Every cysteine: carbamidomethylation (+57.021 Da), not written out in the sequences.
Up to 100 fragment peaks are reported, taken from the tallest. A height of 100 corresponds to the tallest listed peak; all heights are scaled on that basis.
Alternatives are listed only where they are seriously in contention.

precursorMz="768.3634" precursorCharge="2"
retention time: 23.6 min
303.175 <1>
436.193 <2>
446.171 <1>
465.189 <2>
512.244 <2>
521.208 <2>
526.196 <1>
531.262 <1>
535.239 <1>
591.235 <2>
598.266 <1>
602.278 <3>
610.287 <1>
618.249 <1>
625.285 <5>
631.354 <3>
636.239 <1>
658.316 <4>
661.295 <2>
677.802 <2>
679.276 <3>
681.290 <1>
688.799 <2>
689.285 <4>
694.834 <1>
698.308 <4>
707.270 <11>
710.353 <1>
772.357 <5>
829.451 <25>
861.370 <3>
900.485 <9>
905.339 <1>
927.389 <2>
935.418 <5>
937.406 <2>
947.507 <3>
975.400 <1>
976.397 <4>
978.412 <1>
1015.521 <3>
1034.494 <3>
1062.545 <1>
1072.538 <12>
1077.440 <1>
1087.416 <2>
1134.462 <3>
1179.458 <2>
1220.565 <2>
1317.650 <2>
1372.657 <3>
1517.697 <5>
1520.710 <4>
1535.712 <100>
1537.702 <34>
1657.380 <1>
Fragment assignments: 1535.71 [precursor]; 829.45 [y7]; 1072.54 [y10]; 707.27 [b7]; 900.49 [y8]; 658.32 [y12²⁺]; 1372.66 [y13]; 1015.52 [y9]; 679.28 [a7]; 631.35 [y5]; 521.21 [b5]; 636.24 [b6]; 303.18 [y2]
Candidate peptides:
  YGGWGDAPTSQLQR (very strong, 99%)
Molecular formula: C67H98N20O22; Precursor error: -2.7 ppm; Cleavages seen: 8 of 13; Source protein: ADP-ribosylation factor-binding protein GGA1 (PDIGIT_LOCUS12035, A0A9W4XNX4); Residues: 14-27; Organism: Periconia digitata; Order not fixed by the main ion series: G3-W4, P8-T9, S10-L12, Q13-R14

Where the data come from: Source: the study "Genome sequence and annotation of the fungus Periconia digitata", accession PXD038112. Organism of origin: Periconia digitata. Proteomic data were generated to support genome annotation of the fungus Periconia digitata, grown in several liquid media. Mycelium proteins were extracted sequentially with different buffers and analysed by LC-MS/MS. Experimental condition: strain: Y3 (CNCM I-4278); material: mycelium. Enzyme used for proteolysis: trypsin. These spectra were measured on timsTOF Pro.